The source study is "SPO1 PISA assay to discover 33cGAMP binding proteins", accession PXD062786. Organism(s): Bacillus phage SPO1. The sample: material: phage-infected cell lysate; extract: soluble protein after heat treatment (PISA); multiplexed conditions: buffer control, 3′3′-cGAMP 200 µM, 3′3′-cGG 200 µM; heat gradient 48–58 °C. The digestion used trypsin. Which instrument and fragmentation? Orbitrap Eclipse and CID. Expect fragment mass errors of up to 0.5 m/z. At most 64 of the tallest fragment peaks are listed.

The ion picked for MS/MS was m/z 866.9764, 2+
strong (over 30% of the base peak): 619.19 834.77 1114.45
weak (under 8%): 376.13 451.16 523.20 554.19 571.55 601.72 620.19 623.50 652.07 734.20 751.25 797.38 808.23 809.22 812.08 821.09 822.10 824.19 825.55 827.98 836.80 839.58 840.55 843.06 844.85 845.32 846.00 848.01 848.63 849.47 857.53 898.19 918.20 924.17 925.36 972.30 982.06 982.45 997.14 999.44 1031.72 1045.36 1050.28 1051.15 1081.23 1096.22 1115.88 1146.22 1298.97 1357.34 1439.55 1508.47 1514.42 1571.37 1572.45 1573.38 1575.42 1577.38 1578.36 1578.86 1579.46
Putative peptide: [TMTpro]-AFEVM[Oxidation]TDPAK[TMTpro] (prob. 0.99)
Modified residues: a TMTpro tag on the N-terminus, oxidation on M5 and a TMTpro tag on K10
Elemental formula: C65[13C]14H127N13[15N]4O23S
Calculated monoisotopic mass: 1731.9363 Da
Mass error: +1.1 ppm
Intensity explained: 31%
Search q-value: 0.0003
Precursor neutral mass: 1731.938 Da
Annotation: y3 (619.19); b7 (1114.45); y1 (451.16); b3 (652.07); y3+i (620.19); b4 (751.25); b1 (376.13)